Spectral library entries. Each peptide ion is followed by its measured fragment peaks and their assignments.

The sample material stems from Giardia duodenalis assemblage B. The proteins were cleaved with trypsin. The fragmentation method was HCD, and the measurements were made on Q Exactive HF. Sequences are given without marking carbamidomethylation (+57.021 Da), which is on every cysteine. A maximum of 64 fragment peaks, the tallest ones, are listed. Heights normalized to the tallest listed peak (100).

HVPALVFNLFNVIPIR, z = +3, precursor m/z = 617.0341
pic 129.102 / 9,
pic 136.076 / 16,
pic 141.102 / 8 int PA-CO,
pic 164.118 / 6,
pic 169.097 / 12 int PA,
pic 173.093 / 6,
pic 175.119 / 33 y_1,
pic 183.149 / 10 int IP-CO,
pic 185.165 / 8,
pic 186.124 / 5,
pic 200.139 / 6 int NL-CO,
pic 201.087 / 6,
pic 209.139 / 53 a_2,
pic 211.144 / 11 int IP,
pic 217.098 / 7,
pic 228.135 / 7 int NL,
pic 233.167 / 6,
pic 237.135 / 72 b_2,
pic 245.093 / 6,
pic 258.110 / 5,
pic 262.118 / 69 int FN,
pic 282.182 / 17 int PAL,
pic 302.332 / 19,
pic 309.194 / 5 b_6 2+,
pic 330.183 / 9,
pic 353.255 / 8,
pic 361.188 / 11 int VFN,
pic 368.228 / 23 y_3-NH3,
pic 375.203 / 9 int FNL,
pic 381.249 / 21 int VPAL,
pic 382.728 / 7 b_7 2+,
pic 385.256 / 87 y_3,
pic 405.223 / 6 b_4,
pic 439.754 / 5 b_8 2+,
pic 477.252 / 8,
pic 478.276 / 13,
pic 498.339 / 64 y_4,
pic 498.416 / 6,
pic 518.309 / 47 b_5,
pic 528.319 / 8 int PALVF,
pic 535.232 / 5,
pic 591.358 / 6,
pic 597.411 / 32 y_5,
pic 642.358 / 11 int PALVFN,
pic 694.424 / 11 y_6-NH3,
pic 711.452 / 97 y_6,
pic 722.419 / 8,
pic 752.412 / 6,
pic 755.434 / 8,
pic 760.426 / 5,
pic 764.446 / 24 b_7,
pic 779.431 / 6,
pic 841.490 / 8 y_7-NH3,
pic 858.520 / 100 y_7,
pic 869.490 / 6,
pic 878.491 / 48 b_8,
pic 899.438 / 5,
pic 971.583 / 7,
pic 991.581 / 23 b_9,
pic 992.565 / 7,
pic 1085.632 / 11,
pic 1086.650 / 6,
pic 1174.213 / 5,
pic 1252.682 / 8 b_11
Posterior probability: 99%

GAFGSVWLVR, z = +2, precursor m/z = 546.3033
pic 84.045 / 7,
pic 84.081 / 11,
pic 86.097 / 52 imm. L/I,
pic 101.071 / 14 a_2,
pic 102.056 / 5,
pic 104.053 / 8,
pic 110.072 / 6,
pic 120.081 / 100 imm. F,
pic 129.066 / 6 b_2,
pic 129.102 / 23,
pic 130.066 / 3,
pic 130.087 / 5,
pic 132.081 / 2,
pic 136.076 / 10,
pic 141.102 / 4,
pic 143.118 / 7,
pic 147.113 / 7,
pic 157.134 / 6,
pic 159.077 / 5,
pic 159.092 / 19 imm. W,
pic 159.114 / 3 int SV-CO,
pic 169.097 / 3 int SV-H2O,
pic 173.129 / 15,
pic 175.119 / 19 y_1,
pic 177.102 / 3 int FG-CO,
pic 183.113 / 2,
pic 185.129 / 2,
pic 185.165 / 8 int LV-CO,
pic 186.124 / 7,
pic 187.087 / 3,
pic 187.107 / 2 int SV,
pic 187.144 / 3,
pic 191.118 / 3,
pic 201.123 / 5,
pic 205.097 / 8 int FG,
pic 213.160 / 3 int LV,
pic 214.119 / 3,
pic 215.140 / 3,
pic 226.119 / 3,
pic 231.113 / 3,
pic 233.165 / 4,
pic 244.165 / 3,
pic 261.160 / 2,
pic 274.119 / 6 int FGS-H2O,
pic 274.189 / 5 y_2,
pic 276.134 / 2 b_3,
pic 292.128 / 5 int FGS,
pic 301.128 / 5,
pic 302.318 / 4,
pic 341.219 / 4,
pic 345.194 / 2,
pic 387.270 / 8 y_3,
pic 391.192 / 3,
pic 573.352 / 28 y_4,
pic 647.358 / 2,
pic 651.273 / 2,
pic 672.420 / 11 y_5,
pic 718.396 / 4,
pic 725.834 / 4,
pic 759.452 / 13 y_6,
pic 798.461 / 3 y_7-H2O,
pic 816.472 / 34 y_7,
pic 878.466 / 3,
pic 963.540 / 7 y_8
Posterior probability: 99%

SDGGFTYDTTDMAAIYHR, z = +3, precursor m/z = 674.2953
pic 147.112 / 26,
pic 157.061 / 80,
pic 159.092 / 17,
pic 175.072 / 53 a_2,
pic 175.119 / 56 y_1,
pic 189.088 / 10 int DT-CO,
pic 203.066 / 74 b_2,
pic 215.139 / 78,
pic 217.082 / 17 int DT,
pic 230.078 / 15 int DGG,
pic 237.123 / 56 int TY-CO,
pic 243.134 / 93,
pic 249.124 / 16 int FT,
pic 255.149 / 20,
pic 260.087 / 21 b_3,
pic 262.120 / 15 int GGF,
pic 265.119 / 18 int TY,
pic 271.103 / 18,
pic 272.176 / 42,
pic 279.099 / 17 int YD,
pic 299.098 / 22 b_4-H2O,
pic 302.342 / 20,
pic 312.177 / 36 y_2,
pic 317.109 / 24 b_4,
pic 345.157 / 14,
pic 362.138 / 10 int TYD-H2O,
pic 363.170 / 13,
pic 373.150 / 9,
pic 380.143 / 25 int TYD,
pic 418.171 / 10,
pic 422.221 / 59,
pic 433.154 / 9 int DTTD,
pic 436.182 / 23,
pic 475.241 / 90 y_3,
pic 480.282 / 13,
pic 505.230 / 12,
pic 553.271 / 23,
pic 588.325 / 57 y_4,
pic 589.796 / 11,
pic 608.789 / 12,
pic 609.323 / 15,
pic 647.302 / 16 y_11 2+,
pic 647.795 / 11,
pic 652.288 / 9,
pic 659.363 / 82 y_5,
pic 679.323 / 12,
pic 679.818 / 12,
pic 728.832 / 17 y_12 2+,
pic 730.400 / 100 y_6,
pic 746.380 / 13,
pic 779.355 / 19 y_13 2+,
pic 787.858 / 9,
pic 843.438 / 99,
pic 860.897 / 14,
pic 861.439 / 60 y_7,
pic 958.461 / 20 y_8-H2O,
pic 959.450 / 9 y_8-NH3,
pic 976.470 / 64 y_8,
pic 1077.517 / 46 y_9,
pic 1105.532 / 44,
pic 1178.560 / 44 y_10,
pic 1293.589 / 50 y_11,
pic 1456.633 / 21,
pic 1457.663 / 9
Posterior probability: 99%

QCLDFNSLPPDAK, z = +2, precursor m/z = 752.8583
pic 110.071 / 12,
pic 120.081 / 13 imm. F,
pic 129.066 / 9,
pic 129.102 / 29 y_1-H2O,
pic 130.086 / 12 y_1-NH3,
pic 133.043 / 7 imm. C(cam),
pic 136.076 / 13,
pic 143.118 / 6,
pic 146.092 / 10,
pic 147.113 / 19 y_1,
pic 171.113 / 5,
pic 173.129 / 5,
pic 175.119 / 19,
pic 183.114 / 5,
pic 187.144 / 5,
pic 201.124 / 8 y_2-NH3,
pic 215.140 / 7,
pic 218.150 / 13 y_2,
pic 229.119 / 5 int LD,
pic 244.074 / 14,
pic 244.166 / 7,
pic 262.087 / 5,
pic 271.087 / 5 b_2-H2O,
pic 272.070 / 21 b_2-NH3,
pic 289.096 / 10 b_2,
pic 296.197 / 5,
pic 298.215 / 5,
pic 302.326 / 12,
pic 310.139 / 10 int PPD,
pic 343.145 / 7,
pic 381.175 / 5 int PPDA,
pic 385.152 / 10 b_3-NH3,
pic 394.185 / 4,
pic 399.187 / 12,
pic 430.229 / 13 y_4,
pic 499.200 / 6 b_4-H2O,
pic 500.180 / 17 b_4-NH3,
pic 509.271 / 12 y_5-H2O,
pic 527.281 / 100 y_5,
pic 563.296 / 5,
pic 633.816 / 5,
pic 640.374 / 4 y_6,
pic 647.252 / 4 b_5-NH3,
pic 727.399 / 7 y_7,
pic 743.872 / 11,
pic 744.362 / 6,
pic 779.376 / 9,
pic 787.358 / 5,
pic 830.302 / 5,
pic 841.449 / 7 y_8,
pic 847.347 / 5 b_7-H2O,
pic 892.464 / 8,
pic 932.449 / 17,
pic 942.415 / 5,
pic 960.435 / 9 b_8-H2O,
pic 967.480 / 6,
pic 968.486 / 6,
pic 988.512 / 8 y_9,
pic 991.534 / 5,
pic 1067.549 / 6,
pic 1093.568 / 5,
pic 1103.540 / 6 y_10,
pic 1143.583 / 15,
pic 1216.626 / 6 y_11
Posterior probability: 95%
Alternatives: QCLDFSNLPPDAK (prob. 5%)